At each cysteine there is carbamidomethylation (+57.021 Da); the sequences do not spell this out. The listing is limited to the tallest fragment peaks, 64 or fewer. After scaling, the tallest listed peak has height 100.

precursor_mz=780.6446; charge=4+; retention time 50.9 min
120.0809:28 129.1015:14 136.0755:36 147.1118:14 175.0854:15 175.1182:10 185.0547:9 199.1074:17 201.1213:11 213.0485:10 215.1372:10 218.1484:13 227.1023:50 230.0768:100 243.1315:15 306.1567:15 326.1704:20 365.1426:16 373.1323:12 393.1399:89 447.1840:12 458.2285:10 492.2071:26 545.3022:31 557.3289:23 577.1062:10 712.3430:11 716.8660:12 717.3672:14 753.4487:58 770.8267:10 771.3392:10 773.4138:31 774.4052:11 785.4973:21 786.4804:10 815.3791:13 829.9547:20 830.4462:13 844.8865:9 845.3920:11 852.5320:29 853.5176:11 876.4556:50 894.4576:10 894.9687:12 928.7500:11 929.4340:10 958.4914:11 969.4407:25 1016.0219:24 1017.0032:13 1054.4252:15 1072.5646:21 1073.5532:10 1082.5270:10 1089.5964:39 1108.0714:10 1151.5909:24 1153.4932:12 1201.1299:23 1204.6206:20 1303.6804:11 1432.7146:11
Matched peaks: 136.0755 Y immonium | 213.0485 b_2-NH3 | 230.0768 b_2 | 326.1704 internal VPE | 365.1426 a_3 | 373.1323 internal DQE | 393.1399 b_3 | 492.2071 b_4 | 717.3672 y_12²⁺ | 830.4462 y_14²⁺ | 894.9687 y_15²⁺ | 1072.5646 y_9-H2O | 1073.5532 y_9-NH3
Proposed peptides: {"DNYVPEVSALDQEIIEVDPDTKEM(+15.99)LKL": "about even"}

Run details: The sample is from Homo sapiens. Fragmentation used: HCD.